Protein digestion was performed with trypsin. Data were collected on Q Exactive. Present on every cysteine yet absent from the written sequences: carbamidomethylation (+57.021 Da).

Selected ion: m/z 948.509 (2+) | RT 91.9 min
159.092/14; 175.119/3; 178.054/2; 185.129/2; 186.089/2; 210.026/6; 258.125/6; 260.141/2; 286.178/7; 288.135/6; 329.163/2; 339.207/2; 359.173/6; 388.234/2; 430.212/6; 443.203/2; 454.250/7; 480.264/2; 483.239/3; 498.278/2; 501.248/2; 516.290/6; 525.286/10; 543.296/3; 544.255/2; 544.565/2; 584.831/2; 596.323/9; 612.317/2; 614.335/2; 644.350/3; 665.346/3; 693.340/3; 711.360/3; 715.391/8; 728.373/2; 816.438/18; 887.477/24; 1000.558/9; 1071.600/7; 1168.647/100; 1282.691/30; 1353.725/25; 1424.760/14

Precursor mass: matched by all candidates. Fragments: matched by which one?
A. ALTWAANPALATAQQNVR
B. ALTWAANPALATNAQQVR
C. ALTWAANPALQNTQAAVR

The answer is A, ALTWAANPALATAQQNVR.

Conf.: 99%
What each peak is: 159.09 [W immonium], 175.12 [y1], 185.13 [b2], 186.09 [internal AN], 258.13 [internal WA], 260.14 [internal TW-28], 286.18 [b3], 288.14 [internal TW], 329.16 [internal WAA], 359.17 [internal TWA], 388.23 [y3], 430.21 [internal TWAA], 443.20 [internal WAAN], 454.25 [b4-18], 498.28 [y4-18], 516.29 [y4], 525.29 [b5-18], 543.30 [b5], 584.83 [y11^2], 596.32 [b6-18], 614.34 [b6], 644.35 [y5], 711.36 [b7-17], 715.39 [y6], 728.37 [b7], 816.44 [y7], 887.48 [y8], 1000.56 [y9], 1071.60 [y10], 1168.65 [y11], 1282.69 [y12], 1353.73 [y13], 1424.76 [y14]